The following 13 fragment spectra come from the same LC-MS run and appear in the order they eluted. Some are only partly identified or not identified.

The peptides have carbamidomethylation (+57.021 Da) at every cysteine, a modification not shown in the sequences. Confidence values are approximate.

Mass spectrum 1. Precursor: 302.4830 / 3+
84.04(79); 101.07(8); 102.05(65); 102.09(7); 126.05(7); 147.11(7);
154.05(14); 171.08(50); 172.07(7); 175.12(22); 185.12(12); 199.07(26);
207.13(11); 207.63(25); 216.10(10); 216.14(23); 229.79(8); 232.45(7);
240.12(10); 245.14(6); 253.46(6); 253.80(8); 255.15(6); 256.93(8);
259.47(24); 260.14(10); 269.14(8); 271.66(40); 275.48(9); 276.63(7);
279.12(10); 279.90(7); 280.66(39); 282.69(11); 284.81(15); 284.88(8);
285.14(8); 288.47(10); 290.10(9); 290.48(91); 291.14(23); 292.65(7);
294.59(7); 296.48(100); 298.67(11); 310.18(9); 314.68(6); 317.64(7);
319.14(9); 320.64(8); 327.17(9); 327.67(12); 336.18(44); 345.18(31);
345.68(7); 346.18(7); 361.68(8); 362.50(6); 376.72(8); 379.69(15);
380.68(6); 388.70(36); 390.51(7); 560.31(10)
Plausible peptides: none found

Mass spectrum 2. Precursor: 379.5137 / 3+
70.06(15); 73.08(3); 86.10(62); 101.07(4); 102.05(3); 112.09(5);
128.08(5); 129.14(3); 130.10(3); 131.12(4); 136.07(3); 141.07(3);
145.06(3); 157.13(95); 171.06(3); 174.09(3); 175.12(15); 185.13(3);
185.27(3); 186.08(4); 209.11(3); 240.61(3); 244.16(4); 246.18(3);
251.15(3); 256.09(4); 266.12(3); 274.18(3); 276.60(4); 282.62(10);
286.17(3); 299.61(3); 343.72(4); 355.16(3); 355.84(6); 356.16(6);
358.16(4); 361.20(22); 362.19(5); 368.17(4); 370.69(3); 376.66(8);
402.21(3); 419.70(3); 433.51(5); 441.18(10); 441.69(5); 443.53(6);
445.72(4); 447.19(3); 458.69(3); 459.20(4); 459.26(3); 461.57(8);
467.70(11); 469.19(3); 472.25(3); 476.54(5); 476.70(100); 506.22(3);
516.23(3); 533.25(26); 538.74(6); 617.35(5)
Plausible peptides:
#1 AIAEELAPER, carrying a calcium ion in place of two protons (+37.947 Da) at an undetermined site (fair)
Annotated peaks: 70.06 is immonium P, 86.10 is immonium L/I, 112.09 is immonium R-NH3, 157.13 is a2+, 175.12 is y1+, 185.13 is b2+, 376.66 is y6++, 467.70 is y8-H2O++, 472.25 is y4+, 476.70 is y8++, 533.25 is y9++

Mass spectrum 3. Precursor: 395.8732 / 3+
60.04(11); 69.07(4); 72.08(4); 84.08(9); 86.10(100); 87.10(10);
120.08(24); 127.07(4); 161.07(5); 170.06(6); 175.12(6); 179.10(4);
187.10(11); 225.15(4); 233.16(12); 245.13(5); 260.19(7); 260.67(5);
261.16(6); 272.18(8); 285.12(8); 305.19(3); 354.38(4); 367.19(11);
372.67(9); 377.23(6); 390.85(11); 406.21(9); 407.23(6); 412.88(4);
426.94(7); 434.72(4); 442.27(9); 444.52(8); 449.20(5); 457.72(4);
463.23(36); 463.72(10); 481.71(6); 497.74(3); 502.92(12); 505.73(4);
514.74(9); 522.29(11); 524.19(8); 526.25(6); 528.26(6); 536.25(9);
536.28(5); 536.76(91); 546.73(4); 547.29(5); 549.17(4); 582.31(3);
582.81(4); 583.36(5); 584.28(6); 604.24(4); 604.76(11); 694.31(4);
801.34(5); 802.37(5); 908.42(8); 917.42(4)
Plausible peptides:
#1 LFDQAFGLPR with a sodium ion in place of a proton (+21.982 Da); the site is not settled (good)
Annotated peaks: 86.10 is immonium L/I, 87.10 is immonium L/I isotope, 120.08 is immonium F, 175.12 is y1+, 233.16 is a2+, 261.16 is b2+, 272.18 is y2+, 442.27 is y4+, 463.23 is y8++, 536.76 is y9++, 801.34 is b7+, 908.42 is y8-NH3+

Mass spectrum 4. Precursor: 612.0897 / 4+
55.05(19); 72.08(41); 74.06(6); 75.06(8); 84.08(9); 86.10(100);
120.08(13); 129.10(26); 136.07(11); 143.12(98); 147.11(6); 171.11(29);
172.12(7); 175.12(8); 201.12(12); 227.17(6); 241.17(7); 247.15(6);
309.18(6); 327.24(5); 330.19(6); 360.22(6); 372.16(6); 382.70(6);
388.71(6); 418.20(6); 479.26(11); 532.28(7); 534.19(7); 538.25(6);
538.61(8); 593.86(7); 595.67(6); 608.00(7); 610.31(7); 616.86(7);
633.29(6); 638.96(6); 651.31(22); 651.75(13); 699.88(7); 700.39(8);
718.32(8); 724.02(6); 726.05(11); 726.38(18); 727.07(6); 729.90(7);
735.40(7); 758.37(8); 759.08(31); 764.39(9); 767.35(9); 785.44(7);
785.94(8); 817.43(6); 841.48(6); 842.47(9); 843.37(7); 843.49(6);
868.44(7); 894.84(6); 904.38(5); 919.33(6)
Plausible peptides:
#1 GIVFEDVKVPK(me)ENVLIGDGAGFK (tentative)
#2 GIVFEDVK(me)VPKENVLIGDGAGFK (speculative)
#3 GIVFEDVKVPKE(me)NVLIGDGAGFK (speculative)
Annotated peaks, assuming the first: 72.08 is immonium V, 84.08 is immonium K-NH3, 86.10 is immonium L/I, 120.08 is immonium F, 129.10 is y1-H2O+, 143.12 is a2+, 147.11 is y1+, 171.11 is b2+, 247.15 is internal VF, 360.22 is internal IVF, 382.70 is y8++, 479.26 is y5+, 595.67 is y17+++, 610.31 is y12++, 633.29 is y7-H2O+, 651.31 is y7+, 726.05 is y20+++, 726.38 is b13-H2O++, 729.90 is y14++, 735.40 is b13++, 759.08 is y21+++, 764.39 is y8+, 841.48 is b15++, 843.49 is y16++

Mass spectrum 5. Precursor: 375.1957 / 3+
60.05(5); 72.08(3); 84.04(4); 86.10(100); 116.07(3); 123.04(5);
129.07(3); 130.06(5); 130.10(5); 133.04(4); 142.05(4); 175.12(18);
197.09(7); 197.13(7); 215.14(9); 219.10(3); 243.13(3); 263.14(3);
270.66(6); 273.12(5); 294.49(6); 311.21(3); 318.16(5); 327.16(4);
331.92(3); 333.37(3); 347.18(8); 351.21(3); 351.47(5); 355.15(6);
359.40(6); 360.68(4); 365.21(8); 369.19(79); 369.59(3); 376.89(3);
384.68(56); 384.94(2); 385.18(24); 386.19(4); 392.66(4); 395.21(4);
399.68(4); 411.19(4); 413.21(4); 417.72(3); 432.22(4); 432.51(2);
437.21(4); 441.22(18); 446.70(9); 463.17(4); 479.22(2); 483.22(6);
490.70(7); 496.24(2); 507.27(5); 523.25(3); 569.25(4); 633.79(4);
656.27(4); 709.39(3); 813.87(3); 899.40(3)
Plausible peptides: no confident match

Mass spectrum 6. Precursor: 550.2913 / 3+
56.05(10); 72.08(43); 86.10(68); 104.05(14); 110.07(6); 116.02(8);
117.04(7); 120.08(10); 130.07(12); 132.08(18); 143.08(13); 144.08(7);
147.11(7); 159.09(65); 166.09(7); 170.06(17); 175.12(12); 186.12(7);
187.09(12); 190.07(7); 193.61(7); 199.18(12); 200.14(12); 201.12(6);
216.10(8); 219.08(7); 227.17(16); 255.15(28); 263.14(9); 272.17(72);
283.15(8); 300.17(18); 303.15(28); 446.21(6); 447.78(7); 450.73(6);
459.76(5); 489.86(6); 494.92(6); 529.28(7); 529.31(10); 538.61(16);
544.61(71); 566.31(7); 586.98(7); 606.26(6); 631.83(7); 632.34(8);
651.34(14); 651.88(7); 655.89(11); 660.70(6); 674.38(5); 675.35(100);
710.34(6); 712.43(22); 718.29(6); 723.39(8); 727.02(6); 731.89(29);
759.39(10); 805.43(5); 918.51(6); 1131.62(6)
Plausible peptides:
#1 WLSMNVLMLDEK(me)R (tentative)
#2 WLSMNVLMLDE(me)KR (speculative)
#3 WLSMNVLMLD(me)EKR (speculative)
Annotated peaks, assuming the first: 72.08 is immonium V, 86.10 is immonium L/I, 104.05 is immonium M, 159.09 is immonium W, 175.12 is y1+, 201.12 is internal LS, 219.08 is internal SM, 272.17 is a2+, 300.17 is b2+, 446.21 is internal LSMN, 459.76 is y7++, 544.61 is prec-NH3+++, 566.31 is y9++, 631.83 is y10++, 674.38 is y5+, 675.35 is y11++, 731.89 is y12++, 805.43 is y6+, 918.51 is y7+, 1131.62 is y9+

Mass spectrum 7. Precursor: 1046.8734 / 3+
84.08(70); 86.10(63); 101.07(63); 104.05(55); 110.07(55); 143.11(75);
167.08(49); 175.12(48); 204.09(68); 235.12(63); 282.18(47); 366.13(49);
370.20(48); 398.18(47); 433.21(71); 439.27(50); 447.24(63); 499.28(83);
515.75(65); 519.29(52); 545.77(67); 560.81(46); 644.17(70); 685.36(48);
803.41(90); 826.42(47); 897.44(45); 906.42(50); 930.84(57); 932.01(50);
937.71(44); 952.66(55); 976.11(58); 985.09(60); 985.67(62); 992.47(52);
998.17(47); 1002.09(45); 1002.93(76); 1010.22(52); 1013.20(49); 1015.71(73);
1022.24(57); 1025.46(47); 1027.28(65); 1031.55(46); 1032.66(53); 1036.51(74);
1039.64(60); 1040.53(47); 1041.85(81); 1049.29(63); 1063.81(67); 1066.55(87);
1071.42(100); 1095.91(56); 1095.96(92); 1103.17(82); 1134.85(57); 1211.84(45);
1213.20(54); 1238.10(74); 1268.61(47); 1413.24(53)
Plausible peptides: unidentified

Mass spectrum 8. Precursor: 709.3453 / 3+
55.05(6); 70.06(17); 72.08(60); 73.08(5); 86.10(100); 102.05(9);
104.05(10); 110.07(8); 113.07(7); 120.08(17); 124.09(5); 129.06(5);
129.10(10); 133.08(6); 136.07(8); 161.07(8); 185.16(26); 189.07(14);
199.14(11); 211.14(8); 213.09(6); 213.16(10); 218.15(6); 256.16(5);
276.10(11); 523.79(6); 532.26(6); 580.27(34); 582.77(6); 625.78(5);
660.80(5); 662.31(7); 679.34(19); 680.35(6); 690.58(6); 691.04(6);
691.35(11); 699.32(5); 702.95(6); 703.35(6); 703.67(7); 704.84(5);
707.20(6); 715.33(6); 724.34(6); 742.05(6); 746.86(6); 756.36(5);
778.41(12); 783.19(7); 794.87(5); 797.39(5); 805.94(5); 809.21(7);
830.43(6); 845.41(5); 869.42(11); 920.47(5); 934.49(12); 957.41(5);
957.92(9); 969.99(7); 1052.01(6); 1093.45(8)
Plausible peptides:
#1 GMSLNLEPDNVGVVVFGNDK + a sodium ion in place of a proton (+21.982 Da) (site open) (tentative)
Annotated peaks: 70.06 is immonium P, 72.08 is immonium V, 73.08 is immonium V isotope, 86.10 is immonium L/I, 104.05 is immonium M, 120.08 is immonium F, 161.07 is a2+, 189.07 is b2+, 199.14 is internal VV, 213.09 is internal PD, 256.16 is internal VGV, 276.10 is b3+, 580.27 is y5+, 662.31 is y6-NH3+, 679.34 is y6+, 680.35 is y13++, 703.35 is prec-H2O+++, 703.67 is prec-NH3+++, 746.86 is y14-H2O++, 778.41 is y7+, 869.42 is y16++, 934.49 is y9+, 1093.45 is b10+

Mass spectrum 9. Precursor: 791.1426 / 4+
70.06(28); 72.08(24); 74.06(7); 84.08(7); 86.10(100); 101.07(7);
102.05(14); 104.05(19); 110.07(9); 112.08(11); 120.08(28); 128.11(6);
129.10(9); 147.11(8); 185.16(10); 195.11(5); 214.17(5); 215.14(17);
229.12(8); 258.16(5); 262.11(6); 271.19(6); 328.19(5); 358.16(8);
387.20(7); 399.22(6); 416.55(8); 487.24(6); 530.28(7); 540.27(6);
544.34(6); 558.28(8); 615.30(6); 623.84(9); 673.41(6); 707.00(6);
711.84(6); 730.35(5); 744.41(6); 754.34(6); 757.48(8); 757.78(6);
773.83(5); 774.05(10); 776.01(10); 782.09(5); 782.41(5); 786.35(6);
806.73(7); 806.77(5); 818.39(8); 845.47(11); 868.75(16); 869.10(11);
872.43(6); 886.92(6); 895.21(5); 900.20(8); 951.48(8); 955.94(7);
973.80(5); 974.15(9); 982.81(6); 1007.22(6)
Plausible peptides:
#1 LEDSLWVSLTDQHVQLPMAMTAENLAVK + a sodium ion in place of a proton (+21.982 Da) (site open) (speculative)
Annotated peaks: 70.06 is immonium P, 72.08 is immonium V, 74.06 is y1++, 86.10 is immonium L/I, 101.07 is immonium Q, 102.05 is immonium E, 104.05 is immonium M, 110.07 is immonium H, 129.10 is y1-H2O+, 147.11 is y1+, 215.14 is a2+, 328.19 is y6-H2O++, 358.16 is b3+, 530.28 is a5+, 540.27 is b5-H2O+, 544.34 is y5+, 558.28 is b5+, 707.00 is y19+++, 744.41 is y7+, 806.73 is y22+++, 845.47 is y8+, 868.75 is y23+++, 973.80 is y26+++

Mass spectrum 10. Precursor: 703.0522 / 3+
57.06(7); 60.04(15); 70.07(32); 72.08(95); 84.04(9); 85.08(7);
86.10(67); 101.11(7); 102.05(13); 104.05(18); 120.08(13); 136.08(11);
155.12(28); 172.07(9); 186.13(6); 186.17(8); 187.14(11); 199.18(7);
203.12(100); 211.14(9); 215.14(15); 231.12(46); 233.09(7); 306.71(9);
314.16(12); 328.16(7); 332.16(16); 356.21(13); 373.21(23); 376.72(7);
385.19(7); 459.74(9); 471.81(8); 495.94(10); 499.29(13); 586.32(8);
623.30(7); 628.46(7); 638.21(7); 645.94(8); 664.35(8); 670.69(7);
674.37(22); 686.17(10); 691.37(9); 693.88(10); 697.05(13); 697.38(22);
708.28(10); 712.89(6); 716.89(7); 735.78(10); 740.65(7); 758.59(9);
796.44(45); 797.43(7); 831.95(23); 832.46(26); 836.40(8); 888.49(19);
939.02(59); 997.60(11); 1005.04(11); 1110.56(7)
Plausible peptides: no peptide assigned

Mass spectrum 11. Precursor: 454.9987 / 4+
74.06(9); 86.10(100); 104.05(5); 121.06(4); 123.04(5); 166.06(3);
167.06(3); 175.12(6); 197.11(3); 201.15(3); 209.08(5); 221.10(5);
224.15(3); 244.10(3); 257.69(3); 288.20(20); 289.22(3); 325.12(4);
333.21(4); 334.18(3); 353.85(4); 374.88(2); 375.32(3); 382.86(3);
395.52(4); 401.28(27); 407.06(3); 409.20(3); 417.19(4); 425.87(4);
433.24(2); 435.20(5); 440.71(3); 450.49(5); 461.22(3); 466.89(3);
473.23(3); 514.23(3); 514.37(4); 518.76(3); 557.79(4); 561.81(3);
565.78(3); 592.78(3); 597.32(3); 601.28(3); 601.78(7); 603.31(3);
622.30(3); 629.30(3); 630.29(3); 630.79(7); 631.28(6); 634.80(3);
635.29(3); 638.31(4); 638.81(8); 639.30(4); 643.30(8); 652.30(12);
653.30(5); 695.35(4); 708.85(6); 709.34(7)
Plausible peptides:
#1 EHLLMALAGIDTLLIR, carrying a potassium ion in place of a proton (+37.956 Da) at an undetermined site (speculative)
Annotated peaks: 74.06 is immonium T, 86.10 is immonium L/I, 104.05 is immonium M, 175.12 is y1+, 201.15 is y3++, 257.69 is y4++, 288.20 is y2+, 401.28 is y3+, 450.49 is prec-H2O++++, 514.37 is y4+, 561.81 is y10++, 592.78 is b11-H2O++, 597.32 is y11++, 601.78 is b11++, 643.30 is b12-H2O++, 652.30 is b12++, 695.35 is b6+, 708.85 is b13++

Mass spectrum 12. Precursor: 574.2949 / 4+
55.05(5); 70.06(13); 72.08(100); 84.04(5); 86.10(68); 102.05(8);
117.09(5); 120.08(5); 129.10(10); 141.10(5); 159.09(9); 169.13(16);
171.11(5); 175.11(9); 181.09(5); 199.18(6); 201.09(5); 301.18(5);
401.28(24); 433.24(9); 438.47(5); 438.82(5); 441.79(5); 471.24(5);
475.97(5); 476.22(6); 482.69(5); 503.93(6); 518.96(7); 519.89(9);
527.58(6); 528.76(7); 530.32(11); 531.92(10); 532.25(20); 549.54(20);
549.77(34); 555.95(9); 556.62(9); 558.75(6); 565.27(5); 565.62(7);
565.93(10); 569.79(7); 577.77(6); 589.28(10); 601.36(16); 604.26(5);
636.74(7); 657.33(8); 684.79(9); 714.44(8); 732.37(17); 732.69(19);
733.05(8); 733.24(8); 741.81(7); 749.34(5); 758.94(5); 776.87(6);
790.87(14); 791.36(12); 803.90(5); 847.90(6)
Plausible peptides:
#1 VPEGLEDVSKYPDLIAELLR and a calcium ion in place of two protons (+37.947 Da), position not fixed by the fragments (tentative)
Annotated peaks: 70.06 is immonium P, 72.08 is immonium V, 84.04 is immonium E-H2O, 86.10 is immonium L/I, 102.05 is immonium E, 169.13 is a2+, 171.11 is internal GL, 175.11 is y1+, 301.18 is y5++, 401.28 is y3+, 530.32 is y4+, 569.79 is prec-H2O++++, 601.36 is y5+, 714.44 is y6+, 732.37 is y19+++, 758.94 is y13++, 790.87 is b14++

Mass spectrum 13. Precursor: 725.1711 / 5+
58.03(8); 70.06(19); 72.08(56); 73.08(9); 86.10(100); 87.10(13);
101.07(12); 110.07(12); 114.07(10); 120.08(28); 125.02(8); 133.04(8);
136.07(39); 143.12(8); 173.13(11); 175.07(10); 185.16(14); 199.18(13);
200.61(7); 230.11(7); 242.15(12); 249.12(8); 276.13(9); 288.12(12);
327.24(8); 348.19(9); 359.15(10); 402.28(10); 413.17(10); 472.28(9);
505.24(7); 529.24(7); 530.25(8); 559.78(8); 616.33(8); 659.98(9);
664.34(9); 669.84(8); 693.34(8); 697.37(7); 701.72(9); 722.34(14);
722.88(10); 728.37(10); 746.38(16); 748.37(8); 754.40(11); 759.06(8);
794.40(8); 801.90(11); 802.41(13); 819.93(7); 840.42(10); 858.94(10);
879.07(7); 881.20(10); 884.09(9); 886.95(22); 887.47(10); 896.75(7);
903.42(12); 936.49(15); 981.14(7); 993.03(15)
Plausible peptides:
#1 FQSAAIGALQEASEAYLVGLFE(me)DTNLCAIHAK(me)R (speculative)
#2 FQSAAIGALQEASEAYLVGLFED(me)TNLCAIHAK(me)R (speculative)
#3 FQSAAIGALQEASEAYLVGLFEDTNLCAIHAK(me)R(me) (speculative)
Annotated peaks, assuming the first: 72.08 is immonium V, 86.10 is immonium L/I, 87.10 is immonium L/I isotope, 101.07 is immonium Q, 110.07 is immonium H, 120.08 is immonium F, 136.07 is immonium Y, 230.11 is internal SAA, 242.15 is internal LQ, 276.13 is b2+, 288.12 is internal EAS, 348.19 is internal AYL, 359.15 is internal ASEA, 505.24 is b5+, 728.37 is y12++, 746.38 is b8+, 801.90 is y13++, 886.95 is y15++, 936.49 is y16++, 993.03 is y17++

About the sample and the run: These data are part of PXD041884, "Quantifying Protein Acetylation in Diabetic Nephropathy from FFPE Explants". Species of origin: Homo sapiens. The study tests whether lysine acetylation and protein abundance differ in formalin-fixed paraffin-embedded kidney explant tissue from patients with diabetic kidney disease (n=5) compared with non-diabetic donors (n=7). Total proteome and acetyl-lysine immunoprecipitated peptides were profiled. The deposited runs are group-pooled samples acquired in MS/MS mode to build the peptide identification library. Sample conditions: material: kidney explant tissue (formalin-fixed paraffin-embedded); clinical group: non-diabetic control. Digestion of the proteins employed trypsin. Spectra from 6550 iFunnel Q-TOF LC/MS, fragmentation method CID.